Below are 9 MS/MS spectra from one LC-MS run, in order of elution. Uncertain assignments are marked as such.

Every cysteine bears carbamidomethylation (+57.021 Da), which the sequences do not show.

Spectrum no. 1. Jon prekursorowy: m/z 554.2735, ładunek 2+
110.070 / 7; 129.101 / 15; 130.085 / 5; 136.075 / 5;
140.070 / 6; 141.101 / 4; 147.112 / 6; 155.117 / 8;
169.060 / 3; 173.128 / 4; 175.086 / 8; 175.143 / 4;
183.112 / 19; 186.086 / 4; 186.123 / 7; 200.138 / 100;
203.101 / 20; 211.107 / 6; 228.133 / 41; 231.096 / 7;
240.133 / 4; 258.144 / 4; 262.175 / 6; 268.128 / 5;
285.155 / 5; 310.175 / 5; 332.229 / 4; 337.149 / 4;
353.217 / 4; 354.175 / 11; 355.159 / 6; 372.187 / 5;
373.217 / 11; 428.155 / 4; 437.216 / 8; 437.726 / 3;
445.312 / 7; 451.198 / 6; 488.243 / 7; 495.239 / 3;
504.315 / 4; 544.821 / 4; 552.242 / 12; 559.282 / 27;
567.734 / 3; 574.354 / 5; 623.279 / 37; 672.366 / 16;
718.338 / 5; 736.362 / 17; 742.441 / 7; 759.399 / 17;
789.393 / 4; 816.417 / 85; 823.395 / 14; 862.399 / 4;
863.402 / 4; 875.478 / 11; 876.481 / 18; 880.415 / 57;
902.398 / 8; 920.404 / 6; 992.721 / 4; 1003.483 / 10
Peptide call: NLGSIADM[+15.9949]SR[+28.0313] (confidence 90%)
Formula: C44H78N14O17S; Monoisotopic mass: 1106.5390 Da; Explained intensity: 66%; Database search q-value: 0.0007; Source protein: Small ribosomal subunit protein uS2 (rpsB, A5FJG9); Order not shown by the fragments: N1-L2, M8-R10
Fragment matches:
186.123  y1-NH3
200.138  a2
211.107  b2-NH3
228.133  b2
240.133  internal LGS-H2O
258.144  internal LGS
268.128  b3-NH3
285.155  b3
354.175  b4-H2O
355.159  b4-NH3
372.187  b4
373.217  y3-CH4SO
437.216  y3
488.243  y9-H2O++
552.242  y4
559.282  y5-CH4SO
623.279  y5
672.366  y6-CH4SO
736.362  y6
759.399  y7-CH4SO
816.417  y8-CH4SO
823.395  y7
862.399  y8-H2O
863.402  y8-H2O 13C
880.415  y8

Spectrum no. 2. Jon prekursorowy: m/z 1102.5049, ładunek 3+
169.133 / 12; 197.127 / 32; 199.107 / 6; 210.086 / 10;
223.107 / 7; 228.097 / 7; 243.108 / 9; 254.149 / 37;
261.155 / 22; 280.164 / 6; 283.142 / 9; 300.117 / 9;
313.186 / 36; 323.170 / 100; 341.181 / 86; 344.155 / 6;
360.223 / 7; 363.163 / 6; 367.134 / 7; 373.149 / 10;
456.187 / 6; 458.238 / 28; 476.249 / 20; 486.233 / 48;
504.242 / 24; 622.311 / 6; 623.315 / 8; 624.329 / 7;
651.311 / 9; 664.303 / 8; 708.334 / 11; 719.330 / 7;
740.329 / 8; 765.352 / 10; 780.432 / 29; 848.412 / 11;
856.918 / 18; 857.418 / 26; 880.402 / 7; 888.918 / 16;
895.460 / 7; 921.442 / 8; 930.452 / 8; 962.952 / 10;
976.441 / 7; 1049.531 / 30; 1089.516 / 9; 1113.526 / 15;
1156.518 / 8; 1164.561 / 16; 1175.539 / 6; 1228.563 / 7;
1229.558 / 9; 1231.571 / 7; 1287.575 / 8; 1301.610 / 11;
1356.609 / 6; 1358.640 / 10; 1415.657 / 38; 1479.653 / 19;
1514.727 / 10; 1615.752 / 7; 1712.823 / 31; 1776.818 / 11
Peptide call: [+26.0157]-LGGSYFNQTASTEFPTVGGHDAM[+15.9949]DRTYVGGK (confidence 90%)
Monoisotopic mass: 3304.5095 Da; Explained intensity: 81%; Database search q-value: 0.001; Source protein: Outer membrane protein beta-barrel domain-containing protein (Fjoh_1311, A5FKD0); Order not shown by the fragments: L1-G2, Q8-T9, A10-F14, P15-V17, G18-H20, A22-M23, T26-Y27, G29-K31
Fragment matches:
169.133  a2
197.127  b2
199.107  internal PT
243.108  internal NQ
254.149  b3
261.155  y3
313.186  a4
323.170  b4-H2O
341.181  b4
344.155  internal NQT
360.223  y4
367.134  internal GGHD
476.249  a5
486.233  b5-H2O
504.242  b5
623.315  a6
624.329  y6
651.311  b6
708.334  y14-CH4SO++
740.329  y14++
765.352  b7
780.432  y7
856.918  y17-CH4SO++
857.418  y17-CH4SO++ 13C
880.402  y17-NH3++
888.918  y17++
895.460  y8
976.441  b9-H2O
1049.531  y10-CH4SO
1113.526  y10
1156.518  y22++
1164.561  y11-CH4SO
1228.563  y11
1229.558  y11 13C
1301.610  y12-CH4SO
1358.640  y13-CH4SO
1415.657  y14-CH4SO
1479.653  y14
1514.727  y15-CH4SO
1712.823  y17-CH4SO
1776.818  y17

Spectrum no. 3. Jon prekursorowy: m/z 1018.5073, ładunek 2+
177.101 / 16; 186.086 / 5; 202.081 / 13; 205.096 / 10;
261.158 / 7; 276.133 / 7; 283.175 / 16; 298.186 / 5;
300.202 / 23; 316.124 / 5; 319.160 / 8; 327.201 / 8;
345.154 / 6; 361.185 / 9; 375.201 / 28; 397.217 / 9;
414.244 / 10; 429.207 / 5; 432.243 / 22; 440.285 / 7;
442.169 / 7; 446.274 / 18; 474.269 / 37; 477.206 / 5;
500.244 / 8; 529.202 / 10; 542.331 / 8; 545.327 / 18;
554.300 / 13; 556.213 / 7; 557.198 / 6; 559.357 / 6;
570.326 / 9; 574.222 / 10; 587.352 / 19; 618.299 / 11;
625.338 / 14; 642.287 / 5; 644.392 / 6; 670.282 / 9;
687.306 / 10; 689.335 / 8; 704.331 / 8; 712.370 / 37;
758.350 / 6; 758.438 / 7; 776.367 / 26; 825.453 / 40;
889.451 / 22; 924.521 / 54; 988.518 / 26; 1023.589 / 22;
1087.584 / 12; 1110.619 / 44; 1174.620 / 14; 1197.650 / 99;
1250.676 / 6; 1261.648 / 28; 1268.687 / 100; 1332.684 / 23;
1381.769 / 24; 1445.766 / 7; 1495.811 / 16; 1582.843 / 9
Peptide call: GFANSNLASSVVLSAGM[+15.9949]NPR[+28.0313] (confidence 85%)
Formula: C86H142N26O29S; Monoisotopic mass: 2035.0157 Da; Explained intensity: 72%; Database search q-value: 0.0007; Source protein: Uncharacterized protein (Fjoh_0504, A5FMM2); Order not shown by the fragments: G1-F2, N4-S5, G16-M17, P19-R20
Fragment matches:
177.101  a2
205.096  b2
276.133  b3
283.175  y2-NH3
300.202  y2
316.124  internal NSN
397.217  y3-NH3
414.244  y3
429.207  internal NSNL
477.206  b5
554.300  y5-CH4SO
574.222  b6-NH3
618.299  y5
625.338  y6-CH4SO
687.306  b7-NH3
689.335  y6
704.331  b7
712.370  y7-CH4SO
776.367  y7
825.453  y8-CH4SO
889.451  y8
924.521  y9-CH4SO
988.518  y9
1023.589  y10-CH4SO
1087.584  y10
1110.619  y11-CH4SO
1174.620  y11
1197.650  y12-CH4SO
1261.648  y12
1268.687  y13-CH4SO
1332.684  y13
1381.769  y14-CH4SO
1445.766  y14
1495.811  y15-CH4SO
1582.843  y16-CH4SO

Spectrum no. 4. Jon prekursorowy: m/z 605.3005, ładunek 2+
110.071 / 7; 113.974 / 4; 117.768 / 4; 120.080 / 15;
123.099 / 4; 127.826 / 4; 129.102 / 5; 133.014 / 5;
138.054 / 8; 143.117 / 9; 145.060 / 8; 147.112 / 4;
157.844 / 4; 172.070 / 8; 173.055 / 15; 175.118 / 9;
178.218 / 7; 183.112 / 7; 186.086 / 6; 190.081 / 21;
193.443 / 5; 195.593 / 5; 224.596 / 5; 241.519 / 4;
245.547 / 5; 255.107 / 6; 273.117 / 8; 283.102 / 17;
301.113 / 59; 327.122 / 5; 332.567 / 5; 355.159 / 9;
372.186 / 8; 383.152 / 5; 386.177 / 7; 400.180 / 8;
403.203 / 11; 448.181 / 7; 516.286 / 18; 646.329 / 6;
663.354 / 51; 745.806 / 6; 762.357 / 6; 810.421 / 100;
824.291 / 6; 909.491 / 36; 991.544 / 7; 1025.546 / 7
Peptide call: N[+0.9840]GQVFFINNR (confidence 98%)
Formula: C54H80N16O16; Monoisotopic mass: 1208.5938 Da; Explained intensity: 67%; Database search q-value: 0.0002; Source protein: Transcription-repair-coupling factor (mfd, A5FKM8); Order not shown by the fragments: N1-G2
Fragment matches:
120.080  imm F
145.060  a2
173.055  b2
175.118  y1
186.086  internal GQ
273.117  a3
283.102  b3-H2O
301.113  b3
372.186  a4
383.152  b4-NH3
386.177  y3-NH3
400.180  b4
403.203  y3
516.286  y4
646.329  y5-NH3
663.354  y5
810.421  y6
909.491  y7

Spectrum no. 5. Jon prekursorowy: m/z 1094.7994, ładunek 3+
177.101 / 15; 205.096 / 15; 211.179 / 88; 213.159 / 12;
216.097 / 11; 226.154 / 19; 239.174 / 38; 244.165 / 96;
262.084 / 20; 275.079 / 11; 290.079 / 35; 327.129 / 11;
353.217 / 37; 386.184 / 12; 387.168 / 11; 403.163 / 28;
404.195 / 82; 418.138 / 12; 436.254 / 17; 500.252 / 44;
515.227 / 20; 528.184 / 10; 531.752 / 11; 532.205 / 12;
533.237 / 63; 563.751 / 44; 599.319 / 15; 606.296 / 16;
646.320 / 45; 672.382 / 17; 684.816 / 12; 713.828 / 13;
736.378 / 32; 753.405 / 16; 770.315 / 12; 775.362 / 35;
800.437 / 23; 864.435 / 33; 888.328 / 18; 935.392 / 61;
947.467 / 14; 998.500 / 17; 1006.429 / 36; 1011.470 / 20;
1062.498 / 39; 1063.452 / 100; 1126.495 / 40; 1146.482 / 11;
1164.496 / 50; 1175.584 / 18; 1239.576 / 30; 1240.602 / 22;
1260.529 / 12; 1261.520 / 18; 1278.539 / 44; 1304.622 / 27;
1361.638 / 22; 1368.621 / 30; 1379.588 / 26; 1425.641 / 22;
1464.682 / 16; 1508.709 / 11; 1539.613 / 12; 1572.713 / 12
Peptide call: not identified

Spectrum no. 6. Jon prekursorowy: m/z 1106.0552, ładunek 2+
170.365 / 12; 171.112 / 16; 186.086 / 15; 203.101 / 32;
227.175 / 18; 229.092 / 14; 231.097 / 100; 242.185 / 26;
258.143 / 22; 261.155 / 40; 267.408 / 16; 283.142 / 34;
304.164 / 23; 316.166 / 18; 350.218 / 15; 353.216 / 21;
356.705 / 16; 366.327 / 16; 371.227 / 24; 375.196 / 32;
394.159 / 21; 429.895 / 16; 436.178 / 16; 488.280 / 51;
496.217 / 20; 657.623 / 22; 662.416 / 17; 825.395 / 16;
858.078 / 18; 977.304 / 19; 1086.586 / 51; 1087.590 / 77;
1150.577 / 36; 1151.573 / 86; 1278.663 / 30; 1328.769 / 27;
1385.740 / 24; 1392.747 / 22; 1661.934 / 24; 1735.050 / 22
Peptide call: TEYFNAVNELKNWILNNK as its M+1 isotope (confidence 50%); TEYFN[+0.9840]AVNELKNWILNNK (confidence 25%)
The 1 Da shift has two readings: isotope or deamidation.
Fragment matches, taking the likeliest candidate:
203.101  a2
231.097  b2
261.155  y2
353.216  internal ELK-H2O
371.227  internal ELK
375.196  y3
394.159  b3
488.280  y4
496.217  internal YFNA
1385.740  y11

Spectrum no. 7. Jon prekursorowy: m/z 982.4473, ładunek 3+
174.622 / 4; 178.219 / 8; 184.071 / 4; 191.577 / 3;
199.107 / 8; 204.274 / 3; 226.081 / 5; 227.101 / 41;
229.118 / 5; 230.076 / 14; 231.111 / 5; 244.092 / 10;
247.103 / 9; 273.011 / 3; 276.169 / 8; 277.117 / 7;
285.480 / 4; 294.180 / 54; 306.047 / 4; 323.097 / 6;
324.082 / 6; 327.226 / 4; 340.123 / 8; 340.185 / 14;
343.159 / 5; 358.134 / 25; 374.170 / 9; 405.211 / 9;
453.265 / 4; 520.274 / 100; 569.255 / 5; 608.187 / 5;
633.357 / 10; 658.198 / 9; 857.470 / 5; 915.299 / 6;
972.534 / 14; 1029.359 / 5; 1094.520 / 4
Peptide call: NDQFEEQNFLNEVLDNPELIPEFK with an aluminium ion in place of three protons (+23.958 Da) (unlocalised) (confidence 40%)
Fragment matches:
199.107  internal PE-CO
227.101  internal PE
229.118  internal EV
230.076  b2
244.092  internal DQ
276.169  y2-H2O
277.117  internal EF
294.180  y2
340.123  b3-H2O
340.185  internal PEL
343.159  internal NEV
358.134  b3
374.170  internal PEF
405.211  y3-H2O
453.265  internal PELI
520.274  y4
633.357  y5
658.198  b5
857.470  y7-H2O
915.299  b7
972.534  y8

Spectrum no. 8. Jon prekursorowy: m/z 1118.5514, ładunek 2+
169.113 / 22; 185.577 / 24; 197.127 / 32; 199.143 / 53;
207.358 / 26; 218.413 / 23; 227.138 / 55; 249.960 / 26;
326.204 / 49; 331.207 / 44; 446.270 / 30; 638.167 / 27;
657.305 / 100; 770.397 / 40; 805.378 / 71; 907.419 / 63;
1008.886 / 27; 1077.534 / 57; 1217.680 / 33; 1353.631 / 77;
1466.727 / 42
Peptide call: [+26.0157]-TVVSDEILFEGLGNEFEVGR (confidence 40%)
Fragment matches:
199.143  a2
227.138  b2
326.204  b3
331.207  y3
657.305  b6
770.397  b7
907.419  y8
1077.534  y10
1353.631  y12
1466.727  y13

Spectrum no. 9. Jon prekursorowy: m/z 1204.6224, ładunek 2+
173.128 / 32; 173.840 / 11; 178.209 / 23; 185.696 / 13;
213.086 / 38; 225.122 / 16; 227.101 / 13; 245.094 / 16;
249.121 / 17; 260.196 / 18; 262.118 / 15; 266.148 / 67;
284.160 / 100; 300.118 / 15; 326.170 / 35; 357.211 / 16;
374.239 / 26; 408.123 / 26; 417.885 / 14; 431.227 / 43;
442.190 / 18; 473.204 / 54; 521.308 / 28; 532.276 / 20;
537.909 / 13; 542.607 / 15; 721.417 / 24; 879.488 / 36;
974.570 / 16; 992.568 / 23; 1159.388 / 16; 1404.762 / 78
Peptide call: [+42.0106]-IQFTPDLM[+15.9949]PSDILGTSIFNLK (confidence 85%)
Formula: C110H174N24O34S; Monoisotopic mass: 2407.2345 Da; Explained intensity: 76%; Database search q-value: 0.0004; Source protein: ATPase associated with various cellular activities, AAA_3 (Fjoh_2229, A5FHS1); Order not shown by the fragments: I1-Q2, P5-M8, P9-I12, G14-T15, S16-I17, L20-K21
Fragment matches:
213.086  internal PD
245.094  internal M[+15.9949]P
249.121  internal FT
260.196  y2
262.118  internal FN
266.148  b2-H2O
284.160  b2
300.118  internal PSD
326.170  internal PDL
357.211  y3-NH3
374.239  y3
431.227  b3
473.204  internal PDLM[+15.9949]
521.308  y4
532.276  b4
721.417  y6
879.488  y8
974.570  y9-H2O
992.568  y9
1404.762  y13

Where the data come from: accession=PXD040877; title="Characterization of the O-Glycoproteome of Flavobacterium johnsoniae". organism=Flavobacterium johnsoniae UW101. Sample details: strain: UW101; material: soluble fraction; extract: SDS-PAGE gel bands, trypsin digest. The enzyme used for digestion was trypsin. The mass spectrometer was Orbitrap Fusion Lumos.